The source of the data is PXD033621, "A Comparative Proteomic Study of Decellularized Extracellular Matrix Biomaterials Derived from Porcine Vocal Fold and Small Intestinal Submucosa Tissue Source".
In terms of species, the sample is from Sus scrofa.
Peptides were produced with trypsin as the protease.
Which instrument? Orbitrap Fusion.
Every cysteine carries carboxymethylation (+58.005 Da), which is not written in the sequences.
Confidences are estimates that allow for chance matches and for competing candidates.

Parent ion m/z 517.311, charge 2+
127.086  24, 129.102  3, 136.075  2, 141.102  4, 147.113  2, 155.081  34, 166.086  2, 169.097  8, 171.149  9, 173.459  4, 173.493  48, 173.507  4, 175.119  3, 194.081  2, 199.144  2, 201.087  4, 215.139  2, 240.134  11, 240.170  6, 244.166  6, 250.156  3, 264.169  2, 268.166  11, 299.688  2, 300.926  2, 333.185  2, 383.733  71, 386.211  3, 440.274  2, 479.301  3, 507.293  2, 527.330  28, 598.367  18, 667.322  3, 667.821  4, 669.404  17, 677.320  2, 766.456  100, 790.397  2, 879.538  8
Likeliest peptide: GPLPAAPLAAR, near certain, 99%
Modified residues: none
Chemical formula: C47H80N14O12
Matched intensity: 76%
Bond coverage: 6 of 10
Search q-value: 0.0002
Residues whose order the peaks leave open: G1-P2, P7-A10
Identified fragments:
a(2)	127.086
PA-CO internal	141.102
b(2)	155.081
PA internal	169.097
y(1)	175.119
PAA internal	240.134
a(3)	240.170
b(3)-H2O	250.156
y(5)²⁺	264.169
b(3)	268.166
y(6)²⁺	299.688
y(8)²⁺	383.733
y(9)²⁺	440.274
a(6)	479.301
b(6)	507.293
y(5)	527.330
y(6)	598.367
y(7)	669.404
y(8)	766.456
y(9)	879.538